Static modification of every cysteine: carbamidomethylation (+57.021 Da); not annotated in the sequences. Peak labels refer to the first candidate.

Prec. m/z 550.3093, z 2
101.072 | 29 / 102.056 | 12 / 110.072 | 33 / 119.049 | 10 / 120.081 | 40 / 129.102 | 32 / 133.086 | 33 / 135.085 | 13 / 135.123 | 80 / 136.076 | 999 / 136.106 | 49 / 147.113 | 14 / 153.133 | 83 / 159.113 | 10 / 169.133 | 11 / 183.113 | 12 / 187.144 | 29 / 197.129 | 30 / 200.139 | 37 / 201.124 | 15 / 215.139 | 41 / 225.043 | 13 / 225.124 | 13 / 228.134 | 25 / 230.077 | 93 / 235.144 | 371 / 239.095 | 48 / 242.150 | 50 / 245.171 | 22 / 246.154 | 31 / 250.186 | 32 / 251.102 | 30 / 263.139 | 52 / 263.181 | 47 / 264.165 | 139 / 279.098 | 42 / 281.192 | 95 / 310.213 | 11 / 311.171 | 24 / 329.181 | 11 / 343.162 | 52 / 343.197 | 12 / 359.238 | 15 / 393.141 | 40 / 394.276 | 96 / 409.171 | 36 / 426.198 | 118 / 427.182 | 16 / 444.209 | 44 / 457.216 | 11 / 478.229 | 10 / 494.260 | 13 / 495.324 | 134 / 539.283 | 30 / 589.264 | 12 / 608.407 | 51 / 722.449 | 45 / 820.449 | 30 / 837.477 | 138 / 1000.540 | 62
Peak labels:
mz,ion
136.076,imm. Y
235.144,a2
264.165,y2-NH3
837.477,y7
495.324,y4
394.276,y3
281.192,y2
230.077,DN internal
153.133,y1
135.123,y1-H2O
1000.540,y8
263.139,b2
343.162,DNL internal
608.407,y5
242.150,LQ internal
136.106,y1-NH3
263.181,y2-H2O
722.449,y6
444.209,DNLT internal
279.098,YD internal
215.139,LT internal
393.141,YDN internal
200.139,NL-CO internal
251.102,YD-CO internal
197.129,LT-H2O internal
820.449,y7-NH3
101.072,imm. Q
187.144,LT-CO internal
228.134,NL internal
311.171,NLT-H2O internal
343.197,TLQ internal
329.181,NLT internal
Ranking:
- VYDNLTLQK(+6)	almost certain, 99%
Formula: C43[13C]6H80N12O16; Calculated monoisotopic mass: 1098.6017 Da; Matched intensity: 82%; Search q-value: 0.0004; From protein: Keratin, type I cytoskeletal 20 (Krt20, Q9D312); Position in protein: 186-194; Species: Mus musculus; Residues the ladder does not order: none

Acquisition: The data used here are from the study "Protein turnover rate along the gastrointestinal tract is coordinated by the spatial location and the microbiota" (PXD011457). Material from Mus musculus was analysed. The study measures protein turnover and expression of intestinal epithelial cell proteins in mice by in vivo stable isotope labelling over time. Five intestinal segments are compared, and germ-free mice are compared with conventionally raised mice. Conditions of this sample: treatment: germ-free. Proteins were proteolysed with trypsin. Fragmented by HCD.